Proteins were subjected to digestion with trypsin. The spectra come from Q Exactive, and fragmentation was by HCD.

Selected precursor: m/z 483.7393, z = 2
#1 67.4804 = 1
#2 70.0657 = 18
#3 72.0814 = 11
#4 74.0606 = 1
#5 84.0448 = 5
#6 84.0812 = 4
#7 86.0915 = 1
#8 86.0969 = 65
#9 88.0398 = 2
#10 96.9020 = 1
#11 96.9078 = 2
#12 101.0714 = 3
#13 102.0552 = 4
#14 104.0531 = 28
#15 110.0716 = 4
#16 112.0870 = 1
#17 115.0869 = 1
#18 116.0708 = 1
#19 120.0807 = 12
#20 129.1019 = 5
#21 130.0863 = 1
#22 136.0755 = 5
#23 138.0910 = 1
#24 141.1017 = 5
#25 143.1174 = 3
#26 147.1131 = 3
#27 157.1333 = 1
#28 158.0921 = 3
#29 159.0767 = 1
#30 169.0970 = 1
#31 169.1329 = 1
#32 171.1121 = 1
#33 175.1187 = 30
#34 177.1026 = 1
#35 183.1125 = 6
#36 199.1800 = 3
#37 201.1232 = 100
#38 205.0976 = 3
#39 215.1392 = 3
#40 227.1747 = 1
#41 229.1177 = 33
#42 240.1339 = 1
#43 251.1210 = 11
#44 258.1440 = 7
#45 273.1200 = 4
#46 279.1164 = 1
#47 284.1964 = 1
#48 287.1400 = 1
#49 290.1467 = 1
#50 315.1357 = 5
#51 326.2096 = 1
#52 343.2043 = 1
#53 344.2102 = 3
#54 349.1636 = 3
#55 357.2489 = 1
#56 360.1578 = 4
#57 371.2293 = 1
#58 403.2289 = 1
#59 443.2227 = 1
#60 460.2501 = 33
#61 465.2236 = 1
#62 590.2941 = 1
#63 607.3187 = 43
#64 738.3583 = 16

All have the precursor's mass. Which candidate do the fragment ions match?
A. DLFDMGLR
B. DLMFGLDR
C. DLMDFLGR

B. Compare the matched b and y ions: 3 for A, 8 for B and 5 for C.

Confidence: very strong, 99%
Fragment annotation: 86.0969 -> imm. L/I | 88.0398 -> a1 | 104.0531 -> imm. M | 112.0870 -> imm. R-NH3 | 120.0807 -> imm. F | 143.1174 -> int. GL-CO | 158.0921 -> y1-NH3 | 171.1121 -> int. GL | 175.1187 -> y1 | 177.1026 -> int. FG-CO | 201.1232 -> a2 | 205.0976 -> int. FG | 229.1177 -> b2 | 251.1210 -> int. MF-CO | 273.1200 -> y2-NH3 | 279.1164 -> int. MF | 290.1467 -> y2 | 360.1578 -> b3 | 403.2289 -> y3 | 443.2227 -> y4-NH3 | 460.2501 -> y4 | 590.2941 -> y5-NH3 | 607.3187 -> y5 | 738.3583 -> y6